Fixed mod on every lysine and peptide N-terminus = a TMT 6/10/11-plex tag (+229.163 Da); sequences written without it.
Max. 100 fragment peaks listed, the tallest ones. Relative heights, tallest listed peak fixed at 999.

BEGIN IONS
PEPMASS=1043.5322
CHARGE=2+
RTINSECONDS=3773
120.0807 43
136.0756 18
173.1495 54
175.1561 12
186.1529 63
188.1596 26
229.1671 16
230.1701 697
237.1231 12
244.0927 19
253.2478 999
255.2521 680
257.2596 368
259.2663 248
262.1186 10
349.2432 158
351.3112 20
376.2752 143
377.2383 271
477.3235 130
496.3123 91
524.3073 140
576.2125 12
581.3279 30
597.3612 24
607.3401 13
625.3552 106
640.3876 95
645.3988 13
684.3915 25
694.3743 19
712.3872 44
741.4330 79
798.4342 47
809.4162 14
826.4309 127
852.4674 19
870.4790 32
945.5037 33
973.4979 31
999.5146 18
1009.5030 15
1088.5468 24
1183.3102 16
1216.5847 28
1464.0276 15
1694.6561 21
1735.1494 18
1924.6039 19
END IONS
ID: FFTSNFNEETYTK - 0.99
PTMs: only the fixed ones | Elemental formula: C91[13C]8H142N18[15N]2O29 | Calculated mass: 2085.0461 Da | Precursor error: +1.8 ppm | Cleavages seen: 12 of 12 | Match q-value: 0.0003 | Neutral mass: 2085.050 Da | Order not shown by the fragments: none
Explained peaks:
mz,ion
120.08,imm F
136.08,imm Y
230.17,intact tag
349.24,a1+
376.28,y1+
377.24,b1+
477.32,y2+
496.31,a2+
524.31,b2+
597.36,a3+
607.34,b3-H2O+
625.36,b3+
640.39,y3+
684.39,a4+
694.37,b4-H2O+
712.39,b4+
741.43,y4+
798.43,a5+
826.43,b5+
852.47,y5-H2O+
870.48,y5+
945.50,a6+
973.50,b6+
999.51,y6+
1216.58,b8+

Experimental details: organism=Lathyrus oleraceus subsp. oleraceus. Sample conditions: material: seed protein isolate. Digestion protease: trypsin. The experiment used Q Exactive as its mass spectrometer.